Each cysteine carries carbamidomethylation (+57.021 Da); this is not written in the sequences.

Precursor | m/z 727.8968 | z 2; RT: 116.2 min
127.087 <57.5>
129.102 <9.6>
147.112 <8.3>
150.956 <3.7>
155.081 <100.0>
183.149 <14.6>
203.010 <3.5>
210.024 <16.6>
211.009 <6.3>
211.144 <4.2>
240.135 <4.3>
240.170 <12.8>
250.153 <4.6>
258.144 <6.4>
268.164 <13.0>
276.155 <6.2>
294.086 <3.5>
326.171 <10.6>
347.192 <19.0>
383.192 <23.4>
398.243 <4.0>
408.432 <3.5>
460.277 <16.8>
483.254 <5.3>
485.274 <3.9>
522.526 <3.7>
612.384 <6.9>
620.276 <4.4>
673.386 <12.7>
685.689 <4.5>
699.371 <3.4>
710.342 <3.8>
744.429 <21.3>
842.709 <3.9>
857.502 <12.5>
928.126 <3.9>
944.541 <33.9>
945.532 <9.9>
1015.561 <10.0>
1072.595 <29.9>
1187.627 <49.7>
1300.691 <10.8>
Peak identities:
m/z 147.112: y1 +K
m/z 276.155: y2 +E
m/z 347.192: y3 +A
m/z 460.277: y4 +I
m/z 673.386: y6 +NV
m/z 744.429: y7 +A
m/z 857.502: y8 +L
m/z 944.541: y9 +S
m/z 1072.595: y11 +GA
m/z 1187.627: y12 +D
m/z 1300.691: y13 +I
m/z 155.081: b2 +GP
m/z 268.164: b3 +I
m/z 383.192: b4 +D
m/z 129.102: y1-H2O
m/z 258.144: y2-H2O
m/z 250.153: b3-H2O
m/z 127.087: a2
m/z 240.170: a3
m/z 183.149: internal-PI-CO
m/z 211.144: internal-PI
m/z 326.171: internal-PID
Best candidate: GPIDGASLANVIAEK
ID confidence: confident
Runners-up: none found
Calculated mass: 1453.7777 Da; Precursor error: +1.0 ppm; Share of listed intensity explained: 81%; Cleavages seen: 11 of 14; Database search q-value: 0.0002; Neutral mass: 1453.779 Da; Residues whose order the peaks leave open: G1-P2, G5-A6, N10-V11

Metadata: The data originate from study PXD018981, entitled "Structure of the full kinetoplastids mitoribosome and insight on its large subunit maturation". Species listed for the study: Leishmania tarentolae and Trypanosoma cruzi cruzi. The peptides come from proteins digested with trypsin. Acquisition instrument: Q Exactive.